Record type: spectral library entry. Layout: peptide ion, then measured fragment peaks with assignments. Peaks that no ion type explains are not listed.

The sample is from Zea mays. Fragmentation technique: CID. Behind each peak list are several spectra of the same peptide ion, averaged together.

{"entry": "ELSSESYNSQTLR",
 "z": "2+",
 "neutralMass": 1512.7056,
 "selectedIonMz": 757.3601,
 "mass": [215.134, 312.147, 389.244, 517.302, 528.224, 592.768, 604.329, 615.253, 627.780, 636.284, 718.373, 748.842, 881.434, 968.465, 1184.538, 1271.574],
 "intensity": [23, 21, 20, 19, 17, 7, 36, 24, 16, 23, 63, 17, 56, 100, 17, 30],
 "assignment": ["a2", "b3-H2O", "y3", "y4", "b5-H2O", "y10^2", "y5", "b6-H2O", "y11-NH3^2", "y11^2", "y6", "precursor-NH3^2", "y7", "y8", "y10", "y11"]}
ID confidence: confident

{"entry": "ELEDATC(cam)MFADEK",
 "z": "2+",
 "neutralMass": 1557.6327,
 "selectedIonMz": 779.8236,
 "mass": [215.134, 372.171, 391.176, 462.215, 469.185, 487.197, 530.239, 540.223, 558.228, 609.281, 641.273, 658.753, 659.257, 740.318, 900.348, 1001.393, 1072.432, 1187.457, 1316.502],
 "intensity": [30, 9, 23, 56, 54, 31, 13, 41, 18, 58, 29, 21, 33, 49, 60, 100, 37, 54, 34],
 "assignment": ["a2", "b3", "y3", "y4", "b4-H2O", "b4", "a5", "b5-H2O", "b5", "y5", "b6-H2O", "y11^2", "y11^2 13C", "y6", "y7", "y8", "y9", "y10", "y11"]}
ID confidence: confident